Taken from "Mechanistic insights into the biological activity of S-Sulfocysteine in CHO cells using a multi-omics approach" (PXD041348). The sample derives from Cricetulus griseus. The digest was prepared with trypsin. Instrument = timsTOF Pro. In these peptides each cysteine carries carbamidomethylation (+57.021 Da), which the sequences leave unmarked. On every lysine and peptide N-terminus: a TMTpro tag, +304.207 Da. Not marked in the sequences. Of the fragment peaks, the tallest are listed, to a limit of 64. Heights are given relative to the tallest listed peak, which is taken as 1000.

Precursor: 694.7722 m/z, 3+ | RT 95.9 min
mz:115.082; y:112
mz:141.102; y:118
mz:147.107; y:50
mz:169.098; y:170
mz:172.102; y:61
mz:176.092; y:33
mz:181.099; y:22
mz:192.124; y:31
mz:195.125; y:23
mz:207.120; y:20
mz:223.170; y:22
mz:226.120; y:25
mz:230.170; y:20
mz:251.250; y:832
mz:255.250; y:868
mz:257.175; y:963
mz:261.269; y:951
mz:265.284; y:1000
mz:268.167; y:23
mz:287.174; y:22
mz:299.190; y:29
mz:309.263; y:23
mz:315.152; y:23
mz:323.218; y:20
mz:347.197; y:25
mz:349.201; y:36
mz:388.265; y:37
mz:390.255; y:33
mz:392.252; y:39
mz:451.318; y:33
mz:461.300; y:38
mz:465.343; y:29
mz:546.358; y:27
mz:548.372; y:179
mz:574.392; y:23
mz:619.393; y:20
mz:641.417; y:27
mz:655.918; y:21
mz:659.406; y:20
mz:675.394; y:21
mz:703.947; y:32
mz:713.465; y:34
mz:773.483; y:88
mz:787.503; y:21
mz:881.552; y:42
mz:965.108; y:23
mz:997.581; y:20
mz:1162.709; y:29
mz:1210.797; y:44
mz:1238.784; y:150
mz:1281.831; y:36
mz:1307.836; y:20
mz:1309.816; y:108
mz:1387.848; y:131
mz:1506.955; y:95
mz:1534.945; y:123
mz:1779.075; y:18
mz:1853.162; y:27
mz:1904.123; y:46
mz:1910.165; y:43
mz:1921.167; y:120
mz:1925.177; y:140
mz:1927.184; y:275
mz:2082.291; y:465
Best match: GVLRPAVLQAPQPK, probability 90%
Modifications: only the fixed ones
Chemical formula: C83[13C]14H166N22[15N]4O23
Precursor mass error: -1.1 ppm
Share of listed intensity explained: 17%
Bond coverage: 7 of 13
From protein: Ran-binding protein 3 (Ranbp3, A0A8C2MWX0)
Position in protein: 164-177
Measured neutral mass: 2081.295 Da
Order not shown by the fragments: G1-V2, R4-Q9
Interpreted peaks: 451.318 = y1, 548.372 = y2, 773.483 = y4, 461.300 = b2, 574.392 = b3, 1238.784 = b9, 1309.816 = b10, 703.947 = b11++, 1534.945 = b12, 659.406 = y3-NH3, 713.465 = b4-NH3, 881.552 = b6-NH3, 1210.797 = a9, 1281.831 = a10, 2082.291 = precursor